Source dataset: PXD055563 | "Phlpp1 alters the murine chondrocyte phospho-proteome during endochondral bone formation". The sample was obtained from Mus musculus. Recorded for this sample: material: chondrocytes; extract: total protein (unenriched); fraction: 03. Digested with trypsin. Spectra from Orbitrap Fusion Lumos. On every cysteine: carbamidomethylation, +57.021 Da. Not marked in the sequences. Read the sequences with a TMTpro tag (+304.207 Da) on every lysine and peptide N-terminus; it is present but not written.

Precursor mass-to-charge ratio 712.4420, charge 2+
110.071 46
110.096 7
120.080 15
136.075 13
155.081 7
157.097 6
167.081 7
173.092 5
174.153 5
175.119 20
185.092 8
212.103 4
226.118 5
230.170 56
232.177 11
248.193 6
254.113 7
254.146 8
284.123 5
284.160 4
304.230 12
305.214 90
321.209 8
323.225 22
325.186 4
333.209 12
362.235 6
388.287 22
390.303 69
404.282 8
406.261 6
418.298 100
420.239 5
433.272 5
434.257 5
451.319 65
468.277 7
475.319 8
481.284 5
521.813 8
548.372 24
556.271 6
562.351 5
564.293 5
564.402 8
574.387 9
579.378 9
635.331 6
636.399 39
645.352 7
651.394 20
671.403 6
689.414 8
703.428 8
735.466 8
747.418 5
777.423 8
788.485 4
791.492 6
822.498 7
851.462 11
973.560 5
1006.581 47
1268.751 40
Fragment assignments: 451.32 [y1], 579.38 [y2], 636.40 [y3], 735.47 [y4], 822.50 [y5], 1006.58 [y7], 418.30 [b1], 689.41 [b4], 788.49 [b5], 973.56 [b7], 562.35 [y2-NH3], 671.40 [b4-H2O], 390.30 [a1], 574.39 [a3], 703.43 [precursor-H2O++], 556.27 [internal PSSVGQ], 305.21 [whole tag]
Leading candidate: LPSSVGQK
Probability correct: 99%
Close rivals: n/a
PTMs: only the fixed ones
Calculated mass: 1422.8692 Da
Intensity explained: 48%
Protein: DNA methyltransferase 1-associated protein 1 (Dmap1, Q9JI44)
Order not shown by the fragments: P2-S3